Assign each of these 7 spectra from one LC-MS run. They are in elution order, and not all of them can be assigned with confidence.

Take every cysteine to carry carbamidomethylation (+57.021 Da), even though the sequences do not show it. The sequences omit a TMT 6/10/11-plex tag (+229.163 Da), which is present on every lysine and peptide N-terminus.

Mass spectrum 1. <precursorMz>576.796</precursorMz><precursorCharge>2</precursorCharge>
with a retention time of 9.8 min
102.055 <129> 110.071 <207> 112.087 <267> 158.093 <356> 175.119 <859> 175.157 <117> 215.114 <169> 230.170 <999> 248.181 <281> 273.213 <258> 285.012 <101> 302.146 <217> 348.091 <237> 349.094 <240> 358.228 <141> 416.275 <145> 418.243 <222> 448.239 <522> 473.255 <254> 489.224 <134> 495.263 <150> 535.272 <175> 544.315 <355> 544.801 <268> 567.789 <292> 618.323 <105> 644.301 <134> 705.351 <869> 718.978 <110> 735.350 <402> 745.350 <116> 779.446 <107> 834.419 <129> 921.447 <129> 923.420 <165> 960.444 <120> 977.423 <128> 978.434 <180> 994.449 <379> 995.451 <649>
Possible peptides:
1) W(+31.99)SAEVSGR	strong, 90%
Assignments: {"cleaved tag": 230.170, "y7+": 705.351, "y1+": 175.119, "b1+": 448.239, "b4+": 735.350, "y1-NH3+": 158.093, "parent-H2O++": 567.789, "Imm-R-NH3": 112.087, "y4+": 418.243, "y3-NH3+": 302.146, "b2+": 535.272, "y2-NH3+": 215.114, "b5+": 834.419, "b6+": 921.447, "Imm-E": 102.055, "y6+": 618.323}

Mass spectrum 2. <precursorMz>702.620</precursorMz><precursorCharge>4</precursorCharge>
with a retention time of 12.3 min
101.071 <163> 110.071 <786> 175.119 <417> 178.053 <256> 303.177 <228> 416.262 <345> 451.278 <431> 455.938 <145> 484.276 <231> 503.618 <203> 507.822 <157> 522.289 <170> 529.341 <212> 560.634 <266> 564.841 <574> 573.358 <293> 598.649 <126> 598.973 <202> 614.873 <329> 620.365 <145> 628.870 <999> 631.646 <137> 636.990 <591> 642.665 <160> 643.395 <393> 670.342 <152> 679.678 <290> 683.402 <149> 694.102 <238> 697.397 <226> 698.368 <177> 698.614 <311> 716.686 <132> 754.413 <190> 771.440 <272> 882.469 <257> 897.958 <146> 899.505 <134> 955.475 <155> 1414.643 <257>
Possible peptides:
1) AKNELNQHGGGDN(+0.98)NQQNIIQR	moderate, 70%
2) AKNELNQHGGGDNN(+0.98)QQNIIQR	very weak, 20%
Assignments (first sequence): {"b7++": 628.870, "Imm-H": 110.071, "b14+++": 636.990, "b6++": 564.841, "b4++": 451.278, "y1+": 175.119, "y5+": 643.395, "y3+": 416.262, "parent-NH3++++ M+1": 698.614, "b15+++": 679.678, "y6+": 771.440, "b12+++": 560.634, "y7-NH3+": 882.469, "y13+": 1414.643, "b9+++": 484.276, "y2+": 303.177, "b8++": 697.397, "y4+": 529.341, "b13+++": 598.973, "b10++": 754.413, "parent-NH3++++": 698.368, "b11+++": 522.289, "Imm-Q": 101.071, "b5++": 507.822, "b13++": 897.958, "b7-NH3++": 620.365, "y7+": 899.505}

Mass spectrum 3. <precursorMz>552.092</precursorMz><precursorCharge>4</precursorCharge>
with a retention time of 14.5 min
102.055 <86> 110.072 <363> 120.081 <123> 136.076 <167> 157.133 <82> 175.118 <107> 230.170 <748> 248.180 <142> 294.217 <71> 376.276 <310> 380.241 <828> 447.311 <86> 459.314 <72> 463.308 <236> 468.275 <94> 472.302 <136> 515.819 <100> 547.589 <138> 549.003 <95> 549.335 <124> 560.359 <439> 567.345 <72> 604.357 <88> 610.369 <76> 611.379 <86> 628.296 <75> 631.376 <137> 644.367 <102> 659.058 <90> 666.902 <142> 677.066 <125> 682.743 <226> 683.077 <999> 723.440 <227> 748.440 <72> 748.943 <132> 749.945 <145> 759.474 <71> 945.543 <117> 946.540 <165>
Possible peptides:
1) KGDLASAGEKPSK isolated at M+1	very strong, 99%
Assignments: {"b3++": 380.241, "cleaved tag": 230.170, "y3+": 560.359, "y1+": 376.276, "y2+": 463.308, "y10++": 723.440, "y9++": 666.902, "parent-NH3++++": 547.589, "y8++": 631.376, "b5++": 472.302, "b10+++ M+1": 549.335, "b9++": 644.367, "b6++": 515.819, "b10+++": 549.003, "Imm-E": 102.055, "b12+++": 610.369, "y4++": 459.314, "b1++": 294.217, "b3+": 759.474}

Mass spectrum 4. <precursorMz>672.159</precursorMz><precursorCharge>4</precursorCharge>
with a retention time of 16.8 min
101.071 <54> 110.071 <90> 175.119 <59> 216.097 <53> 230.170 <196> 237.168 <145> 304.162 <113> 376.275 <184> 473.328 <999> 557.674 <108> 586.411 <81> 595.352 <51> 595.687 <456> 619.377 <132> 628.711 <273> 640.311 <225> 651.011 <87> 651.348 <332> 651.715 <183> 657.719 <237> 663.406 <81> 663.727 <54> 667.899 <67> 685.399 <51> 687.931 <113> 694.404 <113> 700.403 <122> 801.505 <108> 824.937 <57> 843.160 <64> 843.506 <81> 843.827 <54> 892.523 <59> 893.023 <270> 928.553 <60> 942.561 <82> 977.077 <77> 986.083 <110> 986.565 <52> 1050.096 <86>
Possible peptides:
1) KEATEKPAGANVSQLPK isolated at M+1	very strong, 99%
Assignments: {"y2+": 473.328, "b11+++": 595.687, "b12+++": 628.711, "b11++": 893.023, "b13+++": 657.719, "cleaved tag": 230.170, "y1+": 376.275, "y2++": 237.168, "b14+++": 700.403, "b6++": 687.931, "b13++": 986.083, "b10+++": 557.674, "y5+": 801.505, "b12++": 942.561, "y3+": 586.411, "b13-H2O++": 977.077, "Imm-Q": 101.071, "internal SQ": 216.097}

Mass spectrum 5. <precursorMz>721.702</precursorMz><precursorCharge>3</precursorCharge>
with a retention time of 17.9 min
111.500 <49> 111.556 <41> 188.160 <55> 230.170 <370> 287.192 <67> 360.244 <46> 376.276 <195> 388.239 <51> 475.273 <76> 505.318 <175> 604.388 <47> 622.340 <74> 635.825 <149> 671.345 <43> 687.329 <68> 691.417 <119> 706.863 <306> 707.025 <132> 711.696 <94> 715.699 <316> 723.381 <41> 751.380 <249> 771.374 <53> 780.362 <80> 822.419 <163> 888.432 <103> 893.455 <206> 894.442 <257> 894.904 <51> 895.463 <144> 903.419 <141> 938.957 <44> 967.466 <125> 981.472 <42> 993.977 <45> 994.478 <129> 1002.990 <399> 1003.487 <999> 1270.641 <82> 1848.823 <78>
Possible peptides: unassigned

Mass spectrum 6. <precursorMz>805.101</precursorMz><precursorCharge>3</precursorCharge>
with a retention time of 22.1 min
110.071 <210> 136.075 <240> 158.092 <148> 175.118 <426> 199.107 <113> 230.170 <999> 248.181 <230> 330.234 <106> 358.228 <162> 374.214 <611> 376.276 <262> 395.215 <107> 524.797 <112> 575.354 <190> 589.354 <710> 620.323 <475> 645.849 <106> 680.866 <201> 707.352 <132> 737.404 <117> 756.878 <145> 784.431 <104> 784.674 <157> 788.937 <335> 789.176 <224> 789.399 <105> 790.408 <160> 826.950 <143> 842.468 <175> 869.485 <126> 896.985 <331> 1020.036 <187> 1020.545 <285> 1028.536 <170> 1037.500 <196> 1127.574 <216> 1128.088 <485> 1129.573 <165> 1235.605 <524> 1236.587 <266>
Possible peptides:
1) QFDSLKPTGGYITGDQAR isolated at M+1	strong, 85%
2) another sequence or form	very weak, 15%
Assignments: {"cleaved tag": 230.170, "b6++": 589.354, "y3+": 374.214, "y12+": 1235.605, "b3+": 620.323, "y1+": 175.118, "y15++": 896.985, "b15++ M+1": 1020.545, "Imm-Y": 136.075, "y10+": 1037.500, "b15++": 1020.036, "b1+": 358.228, "y1-NH3+": 158.092, "b11++": 826.950, "b4+": 707.352, "internal PT": 199.107, "a1+": 330.234}

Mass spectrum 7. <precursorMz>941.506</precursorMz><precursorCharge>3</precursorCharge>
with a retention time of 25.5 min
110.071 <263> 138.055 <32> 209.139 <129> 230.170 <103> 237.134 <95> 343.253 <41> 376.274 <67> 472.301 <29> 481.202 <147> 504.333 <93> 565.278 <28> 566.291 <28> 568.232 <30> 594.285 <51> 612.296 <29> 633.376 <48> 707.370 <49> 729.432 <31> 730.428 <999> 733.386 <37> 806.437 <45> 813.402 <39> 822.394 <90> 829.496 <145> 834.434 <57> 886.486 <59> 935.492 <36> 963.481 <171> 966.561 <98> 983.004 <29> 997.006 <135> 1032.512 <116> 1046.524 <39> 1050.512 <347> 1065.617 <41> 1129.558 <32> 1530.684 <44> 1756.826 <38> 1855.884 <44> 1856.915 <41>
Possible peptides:
1) LESSSTESPPGGGDLLVHVPEGAK isolated at M+1	very strong, 99%
Assignments: {"y5+": 730.428, "b8+": 1050.512, "Imm-H": 110.071, "b7+": 963.481, "internal PPGGGD": 481.202, "y6+": 829.496, "b18++": 997.006, "internal VH-CO": 209.139, "b8-H2O+": 1032.512, "cleaved tag": 230.170, "y7+": 966.561, "internal VH": 237.134, "y3+": 504.333, "y1+": 376.274, "y16++": 886.486, "b6+": 834.434, "y4+": 633.376, "y8+": 1065.617, "b1+": 343.253, "b5+": 733.386, "parent-NH3+++": 935.492, "b9-H2O+": 1129.558, "b2+": 472.301}

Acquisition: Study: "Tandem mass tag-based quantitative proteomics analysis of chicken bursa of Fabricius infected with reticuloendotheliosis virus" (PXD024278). The sample material stems from Gallus gallus. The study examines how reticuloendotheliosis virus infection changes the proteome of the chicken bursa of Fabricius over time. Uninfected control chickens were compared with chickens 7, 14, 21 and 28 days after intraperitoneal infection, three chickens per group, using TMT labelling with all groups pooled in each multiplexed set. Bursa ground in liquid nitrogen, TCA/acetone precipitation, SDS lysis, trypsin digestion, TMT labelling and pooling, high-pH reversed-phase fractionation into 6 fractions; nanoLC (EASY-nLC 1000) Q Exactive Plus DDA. Experimental condition: strain: specific-pathogen-free chicken; material: bursa of Fabricius; fraction: 8. Digest: trypsin. The instrument in this experiment was Q Exactive Plus; ions were fragmented by HCD.